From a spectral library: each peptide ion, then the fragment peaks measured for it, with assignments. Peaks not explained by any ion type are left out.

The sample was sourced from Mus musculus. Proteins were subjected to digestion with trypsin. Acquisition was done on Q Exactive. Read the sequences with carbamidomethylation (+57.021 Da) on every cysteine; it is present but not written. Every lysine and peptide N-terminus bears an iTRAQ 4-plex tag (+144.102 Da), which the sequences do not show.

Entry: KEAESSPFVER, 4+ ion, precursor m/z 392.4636
mz 120.08 abund 16 "immonium F",
mz 145.11 abund 60 "cleaved tag",
mz 158.09 abund 19 "y1-NH3+",
mz 175.12 abund 100 "y1+",
mz 201.12 abund 10 "internal-VE-CO",
mz 209.16 abund 7 "b1++",
mz 217.13 abund 13 "internal-PF-CO",
mz 229.12 abund 7 "internal-VE",
mz 245.13 abund 8 "internal-PF",
mz 273.68 abund 47 "b2++",
mz 287.14 abund 12 "y2-NH3+",
mz 304.16 abund 26 "y2+",
mz 309.20 abund 54 "b3++",
mz 373.72 abund 71 "b4++",
mz 403.23 abund 75 "y3+",
mz 408.23 abund 50 "b5-H2O++",
mz 417.23 abund 42 "b5++",
mz 451.74 abund 24 "b6-H2O++",
mz 460.75 abund 13 "b6++",
mz 546.35 abund 7 "b2+",
mz 550.30 abund 48 "y4+",
mz 617.39 abund 8 "b3+",
mz 647.35 abund 13 "y5+",
mz 746.43 abund 10 "b4+"
P(correct): 99%